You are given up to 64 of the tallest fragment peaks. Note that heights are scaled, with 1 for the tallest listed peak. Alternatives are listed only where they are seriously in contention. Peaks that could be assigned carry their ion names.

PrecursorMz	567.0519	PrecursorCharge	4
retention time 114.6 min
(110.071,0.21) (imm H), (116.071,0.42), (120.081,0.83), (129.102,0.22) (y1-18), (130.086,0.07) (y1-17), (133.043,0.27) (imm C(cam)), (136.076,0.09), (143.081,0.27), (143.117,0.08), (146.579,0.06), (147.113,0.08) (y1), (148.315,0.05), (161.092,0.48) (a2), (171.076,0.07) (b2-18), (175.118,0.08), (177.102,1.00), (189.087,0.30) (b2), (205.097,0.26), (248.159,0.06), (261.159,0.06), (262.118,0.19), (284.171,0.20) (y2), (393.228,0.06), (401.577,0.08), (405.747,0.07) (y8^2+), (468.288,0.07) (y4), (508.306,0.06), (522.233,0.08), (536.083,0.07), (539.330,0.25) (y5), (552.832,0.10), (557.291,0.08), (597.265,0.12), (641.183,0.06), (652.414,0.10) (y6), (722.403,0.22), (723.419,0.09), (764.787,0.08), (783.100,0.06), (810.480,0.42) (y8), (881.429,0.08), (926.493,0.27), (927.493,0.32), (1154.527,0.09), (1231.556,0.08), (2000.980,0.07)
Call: STSELVHSEVC(cam)LLSALAALHK (confidence 90%)
Elemental formula: C98H165N27O32S; Calculated mass: 2264.1835 Da; Precursor mass error: -2.2 ppm; Intensity explained: 34%; From protein: HEAT repeat-containing protein 1 (Heatr1, G3X9B1); Protein positions: 1745-1765; Taxon: Mus musculus; Measured neutral mass: 2264.178 Da

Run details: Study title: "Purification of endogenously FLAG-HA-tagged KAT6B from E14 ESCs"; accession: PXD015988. The sample was sourced from Mus musculus. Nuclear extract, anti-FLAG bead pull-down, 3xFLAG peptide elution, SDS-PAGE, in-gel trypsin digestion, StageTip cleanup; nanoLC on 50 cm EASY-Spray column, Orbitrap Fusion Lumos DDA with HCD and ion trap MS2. Recorded for this sample: strain: E14 embryonic stem cells; material: nuclear extract; genotype: endogenous N-terminal FLAG-HA-tagged Kat6b; treatment: FLAG affinity purification, bait KAT6B; extract: anti-FLAG pull-down eluate, in-gel trypsin digest. Enzyme used for proteolysis: trypsin. Spectra were recorded on Orbitrap Fusion Lumos using HCD fragmentation.